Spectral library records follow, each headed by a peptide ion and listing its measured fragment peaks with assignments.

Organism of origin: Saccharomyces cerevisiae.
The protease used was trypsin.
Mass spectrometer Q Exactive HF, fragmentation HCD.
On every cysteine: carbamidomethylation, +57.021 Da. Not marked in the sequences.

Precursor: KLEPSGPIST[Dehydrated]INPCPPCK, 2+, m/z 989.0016
m=110.0719;h=50,
m=129.1025;h=208 <y1-H2O>,
m=143.1184;h=49,
m=147.1130;h=64 <y1>,
m=159.0912;h=67,
m=175.1182;h=51,
m=183.1495;h=88 <PI-CO internal>,
m=211.1446;h=68 <PI internal>,
m=213.1235;h=77,
m=242.1876;h=49 <b2>,
m=252.1347;h=84,
m=310.2125;h=91,
m=353.2195;h=106 <b3-H2O>,
m=371.2297;h=245 <b3>,
m=373.1546;h=117,
m=390.1976;h=52,
m=404.1967;h=120 <y3>,
m=423.2962;h=69,
m=452.2534;h=66 <PSGPI internal>,
m=483.2405;h=80 <y4-H2O>,
m=501.2498;h=1000 <y4>,
m=512.3459;h=259,
m=535.2881;h=146,
m=539.2806;h=64 <PSGPIS internal>,
m=563.2816;h=124,
m=564.2852;h=130,
m=604.3058;h=60,
m=612.3364;h=58 <b6>,
m=622.3258;h=56,
m=650.3163;h=52,
m=661.2766;h=84 <y5>,
m=735.4091;h=67,
m=758.3315;h=422 <y6>,
m=787.4272;h=49,
m=803.8922;h=131 <y15 2+>,
m=822.4738;h=69 <b8>,
m=840.4625;h=132,
m=847.4417;h=47,
m=865.4506;h=51,
m=872.3755;h=467 <y7>,
m=873.3619;h=75,
m=883.4617;h=53,
m=909.5059;h=96 <b9>,
m=924.4833;h=57,
m=970.5262;h=122,
m=971.5174;h=111,
m=979.5287;h=73,
m=980.0175;h=187,
m=980.5057;h=143,
m=985.4526;h=130 <y8>,
m=992.5424;h=83 <b10>,
m=1068.4983;h=193 <y9>,
m=1105.6263;h=240 <b11>,
m=1106.6034;h=75,
m=1114.5786;h=63,
m=1155.5328;h=130 <y10>,
m=1202.6296;h=47,
m=1219.6674;h=188 <b12>,
m=1365.6694;h=94 <y12>,
m=1422.7007;h=67 <y13>,
m=1469.7821;h=55,
m=1476.7549;h=225 <b14>,
m=1606.7721;h=405 <y15>,
m=1679.9231;h=49
How sure: good

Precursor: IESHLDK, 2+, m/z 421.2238
m=110.0718;h=910 <immonium H>,
m=128.1071;h=57,
m=129.1025;h=756 <y1-H2O>,
m=130.0866;h=362 <y1-NH3>,
m=136.0760;h=338,
m=147.1130;h=387 <y1>,
m=155.0815;h=63,
m=156.0770;h=80,
m=167.0933;h=62,
m=173.1286;h=581,
m=175.1192;h=196,
m=182.8631;h=49,
m=187.1082;h=413,
m=187.1444;h=54,
m=195.0770;h=57,
m=197.1039;h=66 <SH-CO internal>,
m=197.1286;h=53,
m=201.1234;h=101,
m=212.1026;h=78,
m=213.0861;h=73,
m=215.1392;h=673 <a2>,
m=223.1550;h=53 <HL-CO internal>,
m=225.0981;h=427 <SH internal>,
m=226.1190;h=58,
m=239.1146;h=61,
m=243.1345;h=217 <b2>,
m=251.1497;h=119 <HL internal>,
m=262.1404;h=163 <y2>,
m=264.6490;h=57,
m=300.1614;h=55 <y5 2+>,
m=310.1004;h=53,
m=323.6575;h=60,
m=336.1311;h=253 <ESH-H2O internal>,
m=338.1828;h=332 <SHL internal>,
m=340.1258;h=51,
m=354.1413;h=352 <ESH internal>,
m=355.6751;h=89 <y6-H2O 2+>,
m=366.1775;h=115 <HLD internal>,
m=375.2235;h=371 <y3>,
m=439.2318;h=108 <a4>,
m=444.2568;h=167,
m=449.2166;h=104 <b4-H2O>,
m=453.2080;h=225 <SHLD internal>,
m=467.2257;h=238 <b4>,
m=471.2235;h=49,
m=512.2833;h=226 <y4>,
m=528.2885;h=57,
m=546.2583;h=51,
m=564.2392;h=159,
m=581.3025;h=90 <y5-H2O>,
m=582.2451;h=194,
m=599.3146;h=900 <y5>,
m=600.3273;h=111,
m=614.6364;h=60,
m=615.3207;h=77,
m=655.3573;h=62,
m=692.3374;h=65,
m=709.3115;h=72,
m=710.3472;h=360 <y6-H2O>,
m=728.3587;h=1000 <y6>,
m=737.3078;h=117,
m=745.4567;h=104,
m=846.3741;h=112,
m=874.3670;h=145
How sure: firm

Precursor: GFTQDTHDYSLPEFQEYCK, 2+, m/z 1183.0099
m=110.0716;h=95 <immonium H>,
m=120.0810;h=117 <immonium F>,
m=129.1026;h=93 <y1-H2O>,
m=133.0430;h=71 <immonium C(cam)>,
m=136.0758;h=120 <immonium Y>,
m=147.1128;h=105 <y1>,
m=159.0920;h=83,
m=177.1020;h=81 <a2>,
m=205.0976;h=80 <b2>,
m=227.1025;h=137 <PE internal>,
m=230.1136;h=69 <TQ internal>,
m=289.1327;h=81 <y2-H2O>,
m=307.1433;h=528 <y2>,
m=324.1026;h=91 <YC internal>,
m=345.1405;h=95 <TQD internal>,
m=374.1725;h=69 <PEF internal>,
m=405.1747;h=69 <EFQ internal>,
m=470.2081;h=379 <y3>,
m=502.2303;h=123 <PEFQ internal>,
m=581.2385;h=77 <y4-H2O>,
m=599.2502;h=291 <y4>,
m=631.2743;h=177 <PEFQE internal>,
m=710.2851;h=119 <y5-NH3>,
m=727.3078;h=154 <y5>,
m=759.3440;h=127 <a7>,
m=769.3256;h=68 <b7-H2O>,
m=787.3390;h=147 <b7>,
m=794.3341;h=107 <PEFQEY internal>,
m=874.3782;h=253 <y6>,
m=884.3446;h=67,
m=902.3637;h=326 <b8>,
m=1037.4346;h=96 <a9>,
m=1065.4293;h=243 <b9>,
m=1081.4661;h=68,
m=1082.4478;h=66,
m=1083.4465;h=99 <y8-NH3>,
m=1100.4728;h=969 <y8>,
m=1101.4761;h=1000 <y8 13C>,
m=1134.4464;h=196 <b10-H2O>,
m=1152.4612;h=221 <b10>,
m=1174.5134;h=122,
m=1174.9977;h=143,
m=1213.5509;h=146 <y9>,
m=1214.5582;h=178 <y9 13C>,
m=1220.5322;h=67,
m=1230.5184;h=68,
m=1237.5483;h=73 <a11>,
m=1238.5571;h=85 <a11 13C>,
m=1247.5321;h=336 <b11-H2O>,
m=1248.5361;h=423 <b11-H2O 13C>,
m=1265.5464;h=371 <b11>,
m=1266.5466;h=481 <b11 13C>,
m=1300.5948;h=144 <y10>,
m=1301.5917;h=223 <y10 13C>,
m=1463.6554;h=125 <y11>,
m=1464.6537;h=239,
m=1491.6356;h=74 <b13>,
m=1492.6431;h=123 <b13 13C>,
m=1578.6947;h=118 <y12>,
m=1579.6787;h=227,
m=1639.7089;h=98,
m=1716.7410;h=148,
m=1767.7723;h=68,
m=1896.8296;h=85
How sure: firm

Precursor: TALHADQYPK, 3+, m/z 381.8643
m=110.0717;h=1000 <immonium H>,
m=116.0711;h=50,
m=120.0813;h=140,
m=127.0870;h=163,
m=129.0661;h=52,
m=129.1026;h=557 <y1-H2O>,
m=130.0652;h=49,
m=130.0866;h=151 <y1-NH3>,
m=136.0760;h=363 <immonium Y>,
m=143.1177;h=59,
m=145.0974;h=479 <a2>,
m=147.1131;h=236 <y1>,
m=156.0770;h=74,
m=157.1340;h=154,
m=166.0614;h=123,
m=167.0932;h=101,
m=171.0768;h=62,
m=173.0925;h=124 <b2>,
m=173.1289;h=74,
m=175.1192;h=193,
m=189.0875;h=94,
m=201.1235;h=78,
m=209.1038;h=102 <HA internal>,
m=217.0827;h=49,
m=221.2439;h=53,
m=223.1556;h=110 <LH-CO internal>,
m=226.1548;h=157 <y2-H2O>,
m=234.1234;h=91,
m=239.1138;h=79,
m=244.1661;h=778 <y2>,
m=251.1508;h=237 <LH internal>,
m=273.1332;h=65,
m=279.1350;h=56,
m=304.1766;h=63,
m=315.1290;h=100 <ADQ internal>,
m=322.1879;h=188 <ALH internal>,
m=324.1321;h=107 <HAD internal>,
m=369.2056;h=57,
m=393.2280;h=59 <ALHA internal>,
m=405.2184;h=49,
m=407.2331;h=96 <y3>,
m=429.7091;h=777 <y7 2+>,
m=437.2192;h=59,
m=444.7366;h=75,
m=452.1896;h=119 <HADQ internal>,
m=486.2538;h=89 <y8 2+>,
m=502.2521;h=58,
m=508.2583;h=91,
m=518.2621;h=92 <y4-NH3>,
m=521.7720;h=87 <y9 2+>,
m=535.2910;h=111 <y4>,
m=587.2532;h=96,
m=589.3326;h=124,
m=614.5907;h=52,
m=615.2503;h=237,
m=636.3115;h=109,
m=650.3151;h=152 <y5>,
m=721.3543;h=524 <y6>,
m=722.3690;h=118,
m=728.3366;h=55,
m=799.3713;h=88,
m=858.4114;h=122 <y7>,
m=859.3975;h=53,
m=884.9694;h=69
How sure: firm

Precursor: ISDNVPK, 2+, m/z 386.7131
m=110.0715;h=69,
m=112.8872;h=29,
m=116.0712;h=23,
m=120.0810;h=60,
m=129.1024;h=356 <y1-H2O>,
m=130.0865;h=72 <y1-NH3>,
m=130.9289;h=24,
m=136.0757;h=32,
m=141.0660;h=44,
m=141.1021;h=25,
m=143.1177;h=47,
m=147.1129;h=125 <y1>,
m=153.6546;h=34,
m=156.0770;h=58,
m=157.0973;h=23,
m=158.0927;h=27,
m=159.0762;h=64,
m=169.0978;h=22,
m=169.1338;h=20 <VP-CO internal>,
m=173.1284;h=147 <a2>,
m=175.1191;h=119,
m=182.8538;h=25,
m=183.1125;h=46 <b2-H2O>,
m=183.1494;h=36,
m=185.0921;h=35,
m=185.1655;h=33,
m=186.1241;h=25,
m=187.0721;h=38,
m=187.1437;h=90,
m=197.1286;h=27 <VP internal>,
m=200.1035;h=19,
m=201.1245;h=78 <b2>,
m=203.0668;h=22 <SD internal>,
m=211.1445;h=21,
m=215.1398;h=19,
m=221.2674;h=29,
m=226.1545;h=143 <y2-H2O>,
m=230.0772;h=68 <DN internal>,
m=243.1093;h=43,
m=244.1658;h=1000 <y2>,
m=256.1296;h=23,
m=273.1555;h=28,
m=289.1147;h=25,
m=314.6614;h=20,
m=317.1096;h=213 <SDN internal>,
m=322.7147;h=23,
m=343.2360;h=51 <y3>,
m=345.7405;h=30,
m=353.1457;h=21,
m=370.1725;h=28,
m=371.1578;h=30,
m=416.1786;h=114 <SDNV internal>,
m=451.5516;h=42,
m=457.2776;h=100 <y4>,
m=471.2207;h=23,
m=554.3325;h=22,
m=572.3030;h=127 <y5>,
m=614.3134;h=25,
m=614.6787;h=25,
m=641.3210;h=24 <y6-H2O>,
m=658.3463;h=19,
m=659.3363;h=774 <y6>,
m=711.2869;h=19,
m=712.2982;h=36
How sure: firm